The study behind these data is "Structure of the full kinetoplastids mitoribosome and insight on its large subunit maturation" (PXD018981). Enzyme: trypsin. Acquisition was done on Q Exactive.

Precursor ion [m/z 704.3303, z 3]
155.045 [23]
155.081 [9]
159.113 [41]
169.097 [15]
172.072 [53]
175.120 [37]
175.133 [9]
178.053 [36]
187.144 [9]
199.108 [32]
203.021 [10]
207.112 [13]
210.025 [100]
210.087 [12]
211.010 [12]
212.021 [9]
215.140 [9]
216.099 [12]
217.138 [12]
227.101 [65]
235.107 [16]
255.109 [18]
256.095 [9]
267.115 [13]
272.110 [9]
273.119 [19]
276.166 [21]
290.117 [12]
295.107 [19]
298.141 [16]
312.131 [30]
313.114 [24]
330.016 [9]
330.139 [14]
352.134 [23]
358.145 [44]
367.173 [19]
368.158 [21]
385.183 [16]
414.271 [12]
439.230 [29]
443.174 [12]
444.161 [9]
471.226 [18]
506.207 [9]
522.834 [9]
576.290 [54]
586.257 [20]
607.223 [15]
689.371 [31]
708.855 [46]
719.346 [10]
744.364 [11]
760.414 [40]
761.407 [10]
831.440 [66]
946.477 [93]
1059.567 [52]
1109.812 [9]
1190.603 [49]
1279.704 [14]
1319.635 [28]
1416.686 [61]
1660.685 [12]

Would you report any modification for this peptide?
No reportable modification.

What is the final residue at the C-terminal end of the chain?
Arginine (R).

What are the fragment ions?
y1 (175.120); y2 (276.166); y3 (439.230); y4 (576.290); y5 (689.371); y6 (760.414); y7 (831.440); y8 (946.477); y9 (1059.567); y10 (1190.603); y11 (1319.635); y12 (1416.686); y12 2+ (708.855); y13 2+ (744.364); b2 (172.072); b3 (273.119); b4 (330.139); b2-NH3 (155.045); b3-H2O (255.109); b3-NH3 (256.095); b4-H2O (312.131); b4-NH3 (313.114); b5-H2O (443.174); b5-NH3 (444.161); b6-NH3 (607.223); internal-AP (169.097); internal-PE-CO (199.108); internal-YA-CO (207.112); internal-NT (216.099); internal-PE (227.101); internal-YA (235.107); internal-TGM (290.117); internal-APE (298.141); internal-GMY (352.134); internal-PEM (358.145); internal-PEML (471.226); internal-PEMLD (586.257)

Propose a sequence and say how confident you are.
GNTGMYAPEMLDAALHYTR (99%)